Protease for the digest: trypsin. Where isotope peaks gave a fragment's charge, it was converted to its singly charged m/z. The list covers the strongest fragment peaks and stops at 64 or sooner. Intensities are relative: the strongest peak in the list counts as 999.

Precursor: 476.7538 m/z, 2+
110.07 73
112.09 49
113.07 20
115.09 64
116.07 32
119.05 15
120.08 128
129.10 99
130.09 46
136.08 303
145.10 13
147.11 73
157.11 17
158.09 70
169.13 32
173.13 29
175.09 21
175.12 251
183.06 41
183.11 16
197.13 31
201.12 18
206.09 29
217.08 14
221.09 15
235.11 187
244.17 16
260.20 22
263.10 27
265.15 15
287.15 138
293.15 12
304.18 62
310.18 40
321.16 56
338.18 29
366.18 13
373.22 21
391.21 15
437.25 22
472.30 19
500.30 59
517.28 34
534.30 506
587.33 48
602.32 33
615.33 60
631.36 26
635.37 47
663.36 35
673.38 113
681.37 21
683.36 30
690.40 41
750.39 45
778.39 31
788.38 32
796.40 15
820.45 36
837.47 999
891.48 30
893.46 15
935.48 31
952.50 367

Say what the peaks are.
175.12: y1 +R
338.18: y2 +Y
437.25: y3 +V
534.30: y4 +P
690.40: y5 +R
837.47: y6 +F
263.10: b2 +DF
615.33: b5 +RPV
778.39: b6 +Y
157.11: y1-18
158.09: y1-17
321.16: y2-17
517.28: y4-17
673.38: y5-17
820.45: y6-17
235.11: a2
391.21: a3
587.33: a5
750.39: a6
952.50: parent
169.13: internal-PV-28
197.13: internal-PV
304.18: internal-FR
112.09: Imm-R-17
120.08: Imm-F
136.08: Imm-Y

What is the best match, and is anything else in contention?
DFRPVYR
Conf.: 99%

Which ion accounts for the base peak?
The m/z 837.47 peak is y6, meaning the last 6 residues (FRPVYR), charge 1+.

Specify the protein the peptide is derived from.
SFRICE_021841 (SFRICE_021841, A0A2H1W0Y8, Spodoptera frugiperda), residues 1007 to 1013 (shared; other genes: 2).

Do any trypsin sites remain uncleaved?
Count: 0.